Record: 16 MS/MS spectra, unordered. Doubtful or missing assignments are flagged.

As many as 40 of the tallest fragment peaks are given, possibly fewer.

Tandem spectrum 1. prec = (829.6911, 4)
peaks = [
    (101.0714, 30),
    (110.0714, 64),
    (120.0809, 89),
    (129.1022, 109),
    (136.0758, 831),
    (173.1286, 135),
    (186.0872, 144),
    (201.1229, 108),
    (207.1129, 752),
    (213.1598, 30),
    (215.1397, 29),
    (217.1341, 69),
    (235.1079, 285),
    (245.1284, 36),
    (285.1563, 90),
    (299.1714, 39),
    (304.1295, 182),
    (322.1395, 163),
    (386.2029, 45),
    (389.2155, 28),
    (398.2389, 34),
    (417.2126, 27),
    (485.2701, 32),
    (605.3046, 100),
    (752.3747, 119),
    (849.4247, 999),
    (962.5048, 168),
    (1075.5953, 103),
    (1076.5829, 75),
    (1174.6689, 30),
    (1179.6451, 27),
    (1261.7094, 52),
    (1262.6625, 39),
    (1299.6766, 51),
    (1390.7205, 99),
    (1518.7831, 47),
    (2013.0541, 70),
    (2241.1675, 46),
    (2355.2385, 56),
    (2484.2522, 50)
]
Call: AYSLGQVIEDVKPFIHQESVIIPFLN[Ammonia-loss]GYR
Reliability: moderate
Fragment matches: 101.0714 (Imm-Q), 110.0714 (Imm-H), 120.0809 (Imm-F), 136.0758 (Imm-Y), 173.1286 (internal-SL-CO), 186.0872 (internal-GQ), 201.1229 (internal-SL), 207.1129 (a2), 213.1598 (internal-VI), 217.1341 (internal-PF-CO), 235.1079 (b2), 245.1284 (internal-PF), 285.1563 (internal-GQV), 299.1714 (internal-LGQ), 304.1295 (b3-H2O), 322.1395 (b3), 386.2029 (internal-SLGQ), 398.2389 (internal-LGQV), 417.2126 (b4-H2O), 605.3046 (y5), 752.3747 (y6), 849.4247 (y7), 962.5048 (y8), 1075.5953 (y9), 1174.6689 (y10), 1261.7094 (y11), 1390.7205 (y12), 1518.7831 (y13), 2013.0541 (y17), 2241.1675 (b20), 2355.2385 (y20), 2484.2522 (y21)

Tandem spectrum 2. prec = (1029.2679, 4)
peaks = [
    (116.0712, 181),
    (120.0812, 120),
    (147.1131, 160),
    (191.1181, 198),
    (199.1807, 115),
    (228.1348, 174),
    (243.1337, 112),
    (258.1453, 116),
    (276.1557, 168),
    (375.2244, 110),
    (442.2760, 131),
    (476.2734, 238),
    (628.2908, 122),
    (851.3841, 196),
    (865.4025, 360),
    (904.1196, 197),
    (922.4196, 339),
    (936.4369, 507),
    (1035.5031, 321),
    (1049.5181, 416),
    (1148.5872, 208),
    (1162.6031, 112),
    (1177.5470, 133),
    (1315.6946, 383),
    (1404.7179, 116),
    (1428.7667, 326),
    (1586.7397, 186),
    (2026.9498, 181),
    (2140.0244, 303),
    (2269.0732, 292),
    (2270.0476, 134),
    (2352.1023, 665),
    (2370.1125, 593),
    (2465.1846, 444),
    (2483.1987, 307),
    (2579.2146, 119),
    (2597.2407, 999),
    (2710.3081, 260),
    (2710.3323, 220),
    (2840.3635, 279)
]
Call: AFSDDNITHVSGKVDPIDDIETINLELILADME[Methyl]TVEK
Reliability: very low
Other contenders: AFSDDNITHVSGKVDPIDDIETINLELILAD[Methyl]METVEK, very low; AFSDDNITHVSGKVDPIDDIETINLE[Methyl]LILADMETVEK, very low
The peaks do not settle the modification site.
Fragment matches under the best match: 120.0812 (Imm-F), 147.1131 (y1), 191.1181 (a2), 228.1348 (internal-NI), 243.1337 (internal-IE), 258.1453 (y2-H2O), 276.1557 (y2), 375.2244 (y3), 476.2734 (y4), 865.4025 (y7), 904.1196 (b25^3), 936.4369 (y8), 1049.5181 (y9), 1162.6031 (y10), 1404.7179 (y12), 1586.7397 (b15), 2026.9498 (b19), 2140.0244 (b20), 2269.0732 (b21), 2352.1023 (b22-H2O), 2370.1125 (b22), 2465.1846 (b23-H2O), 2483.1987 (b23), 2579.2146 (b24-H2O), 2597.2407 (b24), 2710.3323 (b25)

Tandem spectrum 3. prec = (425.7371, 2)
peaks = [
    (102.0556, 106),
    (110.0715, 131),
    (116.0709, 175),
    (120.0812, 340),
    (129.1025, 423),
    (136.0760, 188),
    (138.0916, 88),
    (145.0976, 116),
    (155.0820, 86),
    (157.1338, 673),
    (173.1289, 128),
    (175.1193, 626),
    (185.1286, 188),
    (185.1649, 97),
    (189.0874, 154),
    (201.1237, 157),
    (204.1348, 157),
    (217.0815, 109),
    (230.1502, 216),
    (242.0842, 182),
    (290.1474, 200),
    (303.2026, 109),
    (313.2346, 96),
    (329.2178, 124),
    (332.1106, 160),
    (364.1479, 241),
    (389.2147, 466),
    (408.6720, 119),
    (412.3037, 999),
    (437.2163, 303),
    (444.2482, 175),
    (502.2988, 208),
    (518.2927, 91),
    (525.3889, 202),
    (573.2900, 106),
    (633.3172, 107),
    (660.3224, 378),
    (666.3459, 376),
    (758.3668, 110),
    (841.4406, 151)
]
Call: ALGYE[Methyl]VGK
Reliability: low
Fragment matches: 129.1025 (y1-H2O), 136.0760 (Imm-Y), 157.1338 (a2), 185.1286 (b2), 204.1348 (y2), 303.2026 (y3), 666.3459 (y6)

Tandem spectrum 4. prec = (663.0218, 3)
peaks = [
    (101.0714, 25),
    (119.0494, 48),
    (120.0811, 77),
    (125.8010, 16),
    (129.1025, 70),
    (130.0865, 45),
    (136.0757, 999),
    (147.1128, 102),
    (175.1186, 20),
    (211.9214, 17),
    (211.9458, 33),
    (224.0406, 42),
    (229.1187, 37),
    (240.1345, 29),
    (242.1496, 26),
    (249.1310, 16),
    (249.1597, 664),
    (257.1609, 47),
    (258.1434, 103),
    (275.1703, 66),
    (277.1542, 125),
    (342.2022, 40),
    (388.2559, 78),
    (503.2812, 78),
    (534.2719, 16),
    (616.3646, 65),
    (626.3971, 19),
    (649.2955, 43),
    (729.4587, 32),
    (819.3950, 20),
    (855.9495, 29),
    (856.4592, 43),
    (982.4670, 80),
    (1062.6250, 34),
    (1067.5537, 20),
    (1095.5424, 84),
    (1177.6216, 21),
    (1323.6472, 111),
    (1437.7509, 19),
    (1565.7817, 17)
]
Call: YIFTERN[Deamidated]GIYIIDLQK
Reliability: high
Fragment matches: 101.0714 (Imm-Q), 120.0811 (Imm-F), 129.1025 (y1-H2O), 130.0865 (y1-NH3), 136.0757 (Imm-Y), 147.1128 (y1), 229.1187 (internal-ID), 242.1496 (internal-LQ), 249.1597 (a2), 257.1609 (y2-H2O), 258.1434 (y2-NH3), 275.1703 (y2), 277.1542 (b2), 342.2022 (internal-IID), 388.2559 (y3), 503.2812 (y4), 616.3646 (y5), 729.4587 (y6), 855.9495 (y14^2), 982.4670 (b8), 1062.6250 (y9), 1067.5537 (a9), 1095.5424 (b9)

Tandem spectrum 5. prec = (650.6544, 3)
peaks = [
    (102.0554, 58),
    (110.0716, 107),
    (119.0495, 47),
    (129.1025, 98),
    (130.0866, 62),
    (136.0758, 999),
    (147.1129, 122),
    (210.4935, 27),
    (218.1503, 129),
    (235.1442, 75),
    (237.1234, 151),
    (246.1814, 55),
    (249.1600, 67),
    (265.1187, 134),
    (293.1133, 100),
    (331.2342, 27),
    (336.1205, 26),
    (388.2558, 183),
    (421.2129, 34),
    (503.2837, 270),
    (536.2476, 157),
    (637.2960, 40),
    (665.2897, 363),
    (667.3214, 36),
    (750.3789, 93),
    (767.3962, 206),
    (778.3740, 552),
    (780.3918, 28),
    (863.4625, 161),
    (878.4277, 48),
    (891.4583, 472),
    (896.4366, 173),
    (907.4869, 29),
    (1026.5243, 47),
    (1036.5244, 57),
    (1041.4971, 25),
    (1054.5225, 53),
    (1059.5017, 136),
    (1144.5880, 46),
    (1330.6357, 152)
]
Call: RTYDEILYETYN[Deamidated]GIAK
Reliability: very high
Fragment matches: 102.0554 (Imm-E), 129.1025 (y1-H2O), 130.0866 (y1-NH3), 136.0758 (Imm-Y), 147.1129 (y1), 218.1503 (y2), 237.1234 (internal-TY-CO), 265.1187 (internal-TY), 293.1133 (internal-YE), 331.2342 (y3), 336.1205 (internal-YN[Deamidated]G), 388.2558 (y4), 503.2837 (y5), 536.2476 (b4), 637.2960 (a5), 665.2897 (b5), 750.3789 (a6), 767.3962 (y7), 778.3740 (b6), 863.4625 (a7), 878.4277 (y8-H2O), 891.4583 (b7), 896.4366 (y8), 1026.5243 (a8), 1041.4971 (y9-H2O), 1054.5225 (b8), 1059.5017 (y9)

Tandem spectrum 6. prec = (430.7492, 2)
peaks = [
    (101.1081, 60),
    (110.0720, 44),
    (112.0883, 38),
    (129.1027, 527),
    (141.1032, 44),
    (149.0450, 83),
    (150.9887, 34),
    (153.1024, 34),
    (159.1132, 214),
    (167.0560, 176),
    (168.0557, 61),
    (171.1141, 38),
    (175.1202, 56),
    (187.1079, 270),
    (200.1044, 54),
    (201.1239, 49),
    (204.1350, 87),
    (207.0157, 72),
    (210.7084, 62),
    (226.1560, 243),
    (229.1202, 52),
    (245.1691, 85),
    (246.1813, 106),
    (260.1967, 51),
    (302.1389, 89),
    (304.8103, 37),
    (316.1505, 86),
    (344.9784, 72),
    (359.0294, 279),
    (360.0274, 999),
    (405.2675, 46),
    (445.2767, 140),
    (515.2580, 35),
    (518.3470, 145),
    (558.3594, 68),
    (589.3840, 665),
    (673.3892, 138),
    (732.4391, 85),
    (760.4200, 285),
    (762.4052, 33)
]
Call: VSDIAQVK with an M+1 precursor
Reliability: very high
Fragment matches: 101.1081 (Imm-K), 129.1027 (y1-H2O), 159.1132 (a2), 187.1079 (b2), 246.1813 (y2), 316.1505 (internal-SDI), 445.2767 (y4), 558.3594 (y5), 673.3892 (y6), 760.4200 (y7)

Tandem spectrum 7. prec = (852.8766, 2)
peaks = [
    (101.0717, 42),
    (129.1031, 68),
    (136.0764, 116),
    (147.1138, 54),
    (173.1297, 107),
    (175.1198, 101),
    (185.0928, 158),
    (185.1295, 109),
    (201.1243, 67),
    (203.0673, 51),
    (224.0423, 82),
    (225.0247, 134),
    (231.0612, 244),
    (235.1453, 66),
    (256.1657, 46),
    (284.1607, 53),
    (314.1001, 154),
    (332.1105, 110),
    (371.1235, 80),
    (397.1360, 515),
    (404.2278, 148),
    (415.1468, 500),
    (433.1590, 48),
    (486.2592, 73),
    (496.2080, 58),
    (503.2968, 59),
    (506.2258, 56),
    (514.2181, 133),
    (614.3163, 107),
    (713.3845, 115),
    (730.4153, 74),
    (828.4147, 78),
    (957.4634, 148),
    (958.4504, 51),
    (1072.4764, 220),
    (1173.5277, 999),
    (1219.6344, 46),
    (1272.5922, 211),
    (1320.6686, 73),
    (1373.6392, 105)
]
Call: DDTTVTDEDVQN[Ammonia-loss]ELK
Reliability: moderate
Fragment matches: 101.0717 (Imm-Q), 129.1031 (y1-H2O), 147.1138 (y1), 173.1297 (internal-TV-CO), 201.1243 (internal-TV), 203.0673 (a2), 231.0612 (b2), 314.1001 (b3-H2O), 332.1105 (b3), 415.1468 (b4-H2O), 433.1590 (b4), 486.2592 (y4), 514.2181 (b5-H2O), 614.3163 (y5), 713.3845 (y6), 828.4147 (y7), 957.4634 (y8), 1072.4764 (y9), 1173.5277 (y10), 1272.5922 (y11), 1373.6392 (y12)

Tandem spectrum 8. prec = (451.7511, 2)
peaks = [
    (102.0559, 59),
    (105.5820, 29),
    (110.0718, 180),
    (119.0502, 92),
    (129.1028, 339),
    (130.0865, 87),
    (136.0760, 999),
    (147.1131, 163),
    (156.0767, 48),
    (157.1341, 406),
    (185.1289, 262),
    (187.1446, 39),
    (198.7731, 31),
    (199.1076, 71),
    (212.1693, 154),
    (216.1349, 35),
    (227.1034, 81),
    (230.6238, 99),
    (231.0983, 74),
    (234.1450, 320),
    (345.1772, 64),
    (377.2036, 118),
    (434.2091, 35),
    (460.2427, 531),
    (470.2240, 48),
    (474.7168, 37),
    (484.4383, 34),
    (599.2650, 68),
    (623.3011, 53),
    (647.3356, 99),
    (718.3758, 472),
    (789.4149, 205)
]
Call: LAAGNVSE[Methyl]K
Reliability: high
Fragment matches: 129.1028 (y1-H2O), 130.0865 (y1-NH3), 147.1131 (y1), 157.1341 (a2), 185.1289 (b2), 377.2036 (y3), 647.3356 (y6), 718.3758 (y7), 789.4149 (y8)

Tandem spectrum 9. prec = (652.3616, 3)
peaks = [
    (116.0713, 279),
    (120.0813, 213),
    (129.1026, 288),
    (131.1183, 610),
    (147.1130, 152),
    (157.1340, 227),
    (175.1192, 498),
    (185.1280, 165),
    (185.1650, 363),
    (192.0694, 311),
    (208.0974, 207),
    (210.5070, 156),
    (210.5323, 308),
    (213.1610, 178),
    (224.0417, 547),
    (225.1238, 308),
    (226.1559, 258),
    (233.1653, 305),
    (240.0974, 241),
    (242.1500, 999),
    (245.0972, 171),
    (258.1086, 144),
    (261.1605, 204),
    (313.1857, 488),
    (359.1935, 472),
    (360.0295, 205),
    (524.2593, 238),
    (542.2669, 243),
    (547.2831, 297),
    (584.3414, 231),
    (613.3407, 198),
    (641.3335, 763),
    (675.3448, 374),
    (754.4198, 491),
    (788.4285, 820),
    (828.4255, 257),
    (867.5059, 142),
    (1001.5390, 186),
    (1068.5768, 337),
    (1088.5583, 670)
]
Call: RQEQVLLSGGVIQQE[Methyl]TR
Reliability: high
Fragment matches: 175.1192 (y1), 524.2593 (b4-H2O), 542.2669 (b4), 547.2831 (y4), 613.3407 (a5), 641.3335 (b5), 675.3448 (y5), 754.4198 (b6), 788.4285 (y6), 867.5059 (b7), 1001.5390 (y9), 1068.5768 (b10), 1088.5583 (y10)

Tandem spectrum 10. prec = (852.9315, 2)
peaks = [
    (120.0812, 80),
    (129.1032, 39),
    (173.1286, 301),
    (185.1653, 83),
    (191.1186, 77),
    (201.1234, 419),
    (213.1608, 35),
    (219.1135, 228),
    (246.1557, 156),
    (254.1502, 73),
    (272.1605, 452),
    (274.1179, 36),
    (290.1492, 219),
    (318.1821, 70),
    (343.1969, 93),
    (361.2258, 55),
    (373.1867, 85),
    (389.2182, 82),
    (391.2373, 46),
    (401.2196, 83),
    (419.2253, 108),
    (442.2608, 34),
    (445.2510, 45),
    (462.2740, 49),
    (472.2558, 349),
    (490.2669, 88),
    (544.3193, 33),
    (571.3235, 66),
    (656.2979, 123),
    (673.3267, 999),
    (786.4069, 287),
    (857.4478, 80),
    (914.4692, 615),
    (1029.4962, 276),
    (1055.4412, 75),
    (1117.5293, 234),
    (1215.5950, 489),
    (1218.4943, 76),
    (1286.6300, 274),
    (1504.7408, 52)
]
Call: TVAFAVSDGALPSNEGR[Methyl]
Reliability: low
Other contenders: TVAFAVSDGALPSNE[Methyl]GR, very low
The peaks do not settle the modification site.
Fragment matches under the best match: 120.0812 (Imm-F), 173.1286 (a2), 191.1186 (internal-AF-CO), 201.1234 (b2), 219.1135 (internal-AF), 246.1557 (y2), 254.1502 (b3-H2O), 272.1605 (b3), 290.1492 (internal-AFA), 318.1821 (internal-VAF), 389.2182 (internal-VAFA), 391.2373 (a4), 401.2196 (b4-H2O), 419.2253 (b4), 462.2740 (a5), 472.2558 (b5-H2O), 490.2669 (b5), 571.3235 (b6-H2O), 656.2979 (y6-NH3), 673.3267 (y6), 786.4069 (y7), 857.4478 (y8), 914.4692 (y9), 1029.4962 (y10), 1215.5950 (y12), 1286.6300 (y13), 1504.7408 (y15)

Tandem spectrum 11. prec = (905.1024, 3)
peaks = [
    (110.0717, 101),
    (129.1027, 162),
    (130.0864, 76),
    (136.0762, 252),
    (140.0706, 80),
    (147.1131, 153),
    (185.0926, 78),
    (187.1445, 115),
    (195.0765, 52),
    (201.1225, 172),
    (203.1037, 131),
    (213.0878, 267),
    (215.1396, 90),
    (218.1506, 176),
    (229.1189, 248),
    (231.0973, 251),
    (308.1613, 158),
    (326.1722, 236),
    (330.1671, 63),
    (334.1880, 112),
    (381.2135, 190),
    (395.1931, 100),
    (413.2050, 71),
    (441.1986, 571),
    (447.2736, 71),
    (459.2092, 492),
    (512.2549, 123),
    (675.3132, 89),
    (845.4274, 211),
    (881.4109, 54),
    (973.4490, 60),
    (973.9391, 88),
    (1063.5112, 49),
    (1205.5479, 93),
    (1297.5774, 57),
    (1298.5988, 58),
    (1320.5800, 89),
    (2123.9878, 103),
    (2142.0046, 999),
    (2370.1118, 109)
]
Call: ETIDIPVHLHTHDTSGN[Deamidated]GIYMYAK
Reliability: high
Fragment matches: 110.0717 (Imm-H), 129.1027 (y1-H2O), 130.0864 (y1-NH3), 136.0762 (Imm-Y), 147.1131 (y1), 187.1445 (internal-TI-CO), 201.1225 (y2-NH3), 203.1037 (a2), 213.0878 (b2-H2O), 215.1396 (internal-TI), 218.1506 (y2), 229.1189 (internal-ID), 231.0973 (b2), 326.1722 (b3-H2O), 330.1671 (internal-TID), 334.1880 (internal-PVH), 381.2135 (y3), 441.1986 (b4-H2O), 447.2736 (internal-IPVH), 459.2092 (b4), 512.2549 (y4), 675.3132 (y5), 845.4274 (y7), 973.4490 (y17^2), 1205.5479 (y11), 1320.5800 (y12), 2123.9878 (y19-H2O), 2142.0046 (y19), 2370.1118 (y21)

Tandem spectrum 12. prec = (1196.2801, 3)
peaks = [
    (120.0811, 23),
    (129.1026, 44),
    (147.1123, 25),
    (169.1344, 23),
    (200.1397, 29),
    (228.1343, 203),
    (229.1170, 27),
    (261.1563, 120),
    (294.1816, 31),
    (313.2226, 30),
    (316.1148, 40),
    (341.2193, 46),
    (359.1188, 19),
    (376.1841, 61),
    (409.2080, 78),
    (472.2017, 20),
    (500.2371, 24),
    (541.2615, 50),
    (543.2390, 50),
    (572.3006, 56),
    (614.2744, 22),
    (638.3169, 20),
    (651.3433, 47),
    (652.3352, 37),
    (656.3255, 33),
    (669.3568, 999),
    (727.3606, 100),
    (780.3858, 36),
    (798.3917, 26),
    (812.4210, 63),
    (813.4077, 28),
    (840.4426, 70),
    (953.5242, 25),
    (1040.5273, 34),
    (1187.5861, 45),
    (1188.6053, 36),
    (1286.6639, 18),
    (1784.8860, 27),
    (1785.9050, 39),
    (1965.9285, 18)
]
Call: GGIIDEAALLEALENGHVAGAALDVFE[Methyl]VEPPVDNK
Reliability: very low
Other contenders: GGIIDEAALLEALENGHVAGAALDVFEVE[Methyl]PPVDNK, very low
The peaks do not settle the modification site.
Fragment matches under the best match: 120.0811 (Imm-F), 129.1026 (y1-H2O), 147.1123 (y1), 200.1397 (a3), 228.1343 (b3), 229.1170 (internal-ID), 261.1563 (y2), 294.1816 (internal-PPV), 313.2226 (a4), 316.1148 (internal-DEA), 341.2193 (b4), 376.1841 (y3), 409.2080 (internal-PPVD), 572.3006 (y5), 638.3169 (b7-H2O), 651.3433 (y6-H2O), 652.3352 (y6-NH3), 656.3255 (b7), 669.3568 (y6), 727.3606 (b8), 780.3858 (y7-H2O), 798.3917 (y7), 840.4426 (b9), 953.5242 (b10), 1040.5273 (y9), 1187.5861 (y10), 1286.6639 (y11), 1784.8860 (y17), 1785.9050 (b18-NH3)

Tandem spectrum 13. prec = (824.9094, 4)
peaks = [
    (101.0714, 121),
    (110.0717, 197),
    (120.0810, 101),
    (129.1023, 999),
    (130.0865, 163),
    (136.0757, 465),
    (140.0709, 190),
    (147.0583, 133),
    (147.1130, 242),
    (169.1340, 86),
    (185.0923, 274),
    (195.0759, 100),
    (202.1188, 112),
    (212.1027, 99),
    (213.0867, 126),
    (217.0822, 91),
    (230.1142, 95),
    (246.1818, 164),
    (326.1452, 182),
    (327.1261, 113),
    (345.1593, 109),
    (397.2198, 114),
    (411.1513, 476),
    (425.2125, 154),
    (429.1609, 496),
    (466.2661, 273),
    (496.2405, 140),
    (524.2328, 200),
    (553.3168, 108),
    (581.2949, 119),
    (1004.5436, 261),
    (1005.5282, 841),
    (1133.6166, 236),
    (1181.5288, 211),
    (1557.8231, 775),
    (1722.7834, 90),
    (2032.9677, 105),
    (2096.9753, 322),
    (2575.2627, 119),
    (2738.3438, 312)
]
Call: QTDTIYFTSHMDTVVPGNGVKPVVEN[Deamidated]GYVK
Reliability: high
Fragment matches: 101.0714 (a1), 110.0717 (Imm-H), 120.0810 (Imm-F), 129.1023 (y1-H2O), 130.0865 (y1-NH3), 136.0757 (Imm-Y), 147.1130 (y1), 202.1188 (a2), 212.1027 (b2-H2O), 213.0867 (b2-NH3), 217.0822 (internal-TD), 230.1142 (b2), 246.1818 (y2), 326.1452 (internal-TSH), 327.1261 (b3-H2O), 425.2125 (internal-PGNGV), 429.1609 (b4-NH3), 466.2661 (y4), 581.2949 (y5), 1005.5282 (y9), 1133.6166 (y10), 1557.8231 (y15), 1722.7834 (b15-NH3), 2575.2627 (y24), 2738.3438 (y25)

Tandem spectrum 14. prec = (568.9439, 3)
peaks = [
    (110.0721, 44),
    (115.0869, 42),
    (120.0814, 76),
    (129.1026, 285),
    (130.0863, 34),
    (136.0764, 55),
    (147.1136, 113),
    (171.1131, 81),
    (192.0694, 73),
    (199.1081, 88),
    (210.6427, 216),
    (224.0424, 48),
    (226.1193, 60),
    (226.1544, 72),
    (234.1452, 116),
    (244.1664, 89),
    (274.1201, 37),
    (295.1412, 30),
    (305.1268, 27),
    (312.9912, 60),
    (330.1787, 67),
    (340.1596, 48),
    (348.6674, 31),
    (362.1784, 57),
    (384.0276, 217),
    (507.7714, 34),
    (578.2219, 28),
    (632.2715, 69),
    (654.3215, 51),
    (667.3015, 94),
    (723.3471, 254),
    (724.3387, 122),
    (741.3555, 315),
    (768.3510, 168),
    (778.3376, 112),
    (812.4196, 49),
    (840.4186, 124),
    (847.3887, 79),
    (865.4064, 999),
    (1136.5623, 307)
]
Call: KPQENGSVPTNW[Trp->Kynurenin]ESK
Reliability: high
Fragment matches: 129.1026 (y1-H2O), 130.0863 (y1-NH3), 147.1136 (y1), 171.1131 (internal-PT-CO), 199.1081 (internal-PT), 226.1193 (internal-PQ), 226.1544 (b2), 234.1452 (y2), 305.1268 (internal-NW[Trp->Kynurenin]), 362.1784 (b7-H2O^2), 632.2715 (internal-PTNW[Trp->Kynurenin]E), 654.3215 (b6), 667.3015 (y5), 723.3471 (b7-H2O), 724.3387 (b7-NH3), 741.3555 (b7), 768.3510 (y6), 840.4186 (b8), 847.3887 (y7-H2O), 865.4064 (y7)

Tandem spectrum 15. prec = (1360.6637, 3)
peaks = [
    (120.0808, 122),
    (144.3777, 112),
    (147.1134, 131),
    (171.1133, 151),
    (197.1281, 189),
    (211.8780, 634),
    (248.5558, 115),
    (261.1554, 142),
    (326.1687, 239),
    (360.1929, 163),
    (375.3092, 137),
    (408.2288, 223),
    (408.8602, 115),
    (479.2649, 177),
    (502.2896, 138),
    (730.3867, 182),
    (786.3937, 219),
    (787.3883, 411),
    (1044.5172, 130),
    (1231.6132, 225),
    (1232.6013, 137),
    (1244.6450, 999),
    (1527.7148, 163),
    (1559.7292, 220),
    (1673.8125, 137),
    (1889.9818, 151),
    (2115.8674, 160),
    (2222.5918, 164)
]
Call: GLEPVEPREDYGIAENFLYTLNGEEPSPIEVE[Methyl]AFNK
Reliability: very low
Other contenders: GLEPVEPREDYGIAENFLYTLNGEEPSPIE[Methyl]VEAFNK, very low
The peaks do not settle the modification site.
Fragment matches under the best match: 120.0808 (Imm-F), 147.1134 (y1), 171.1133 (b2), 261.1554 (y2), 408.2288 (y3), 479.2649 (y4), 1244.6450 (y11), 1559.7292 (y14), 1673.8125 (y15)

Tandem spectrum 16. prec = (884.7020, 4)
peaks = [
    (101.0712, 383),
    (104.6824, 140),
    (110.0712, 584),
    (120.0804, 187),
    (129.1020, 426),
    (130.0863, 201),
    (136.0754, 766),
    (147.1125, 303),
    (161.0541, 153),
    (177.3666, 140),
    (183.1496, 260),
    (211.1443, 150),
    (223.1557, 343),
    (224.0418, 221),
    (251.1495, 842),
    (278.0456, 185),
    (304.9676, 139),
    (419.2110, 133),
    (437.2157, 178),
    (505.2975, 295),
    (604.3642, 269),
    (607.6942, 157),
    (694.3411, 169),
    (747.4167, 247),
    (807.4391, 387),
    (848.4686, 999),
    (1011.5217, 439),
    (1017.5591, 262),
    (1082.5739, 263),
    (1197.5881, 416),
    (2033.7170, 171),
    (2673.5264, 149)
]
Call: HLADISGLPLVGADHLVDATQNTDAYTE[Methyl]VSASLK
Reliability: low
Fragment matches: 101.0712 (Imm-Q), 110.0712 (Imm-H), 129.1020 (y1-H2O), 130.0863 (y1-NH3), 136.0754 (Imm-Y), 147.1125 (y1), 183.1496 (internal-LP-CO), 211.1443 (internal-LP), 223.1557 (a2), 251.1495 (b2), 419.2110 (b4-H2O), 437.2157 (b4), 505.2975 (y5), 604.3642 (y6), 694.3411 (b7), 747.4167 (y7), 807.4391 (b8), 848.4686 (y8), 1011.5217 (y9), 1017.5591 (b10), 1082.5739 (y10), 1197.5881 (y11)

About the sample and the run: Taxonomy: Bacillus subtilis subsp. subtilis str. 168. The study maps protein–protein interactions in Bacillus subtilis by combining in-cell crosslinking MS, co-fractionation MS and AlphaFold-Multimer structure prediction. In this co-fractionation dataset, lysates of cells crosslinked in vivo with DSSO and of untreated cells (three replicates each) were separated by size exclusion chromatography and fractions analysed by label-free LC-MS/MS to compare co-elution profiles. Protein cleavage by trypsin. Run on Q Exactive.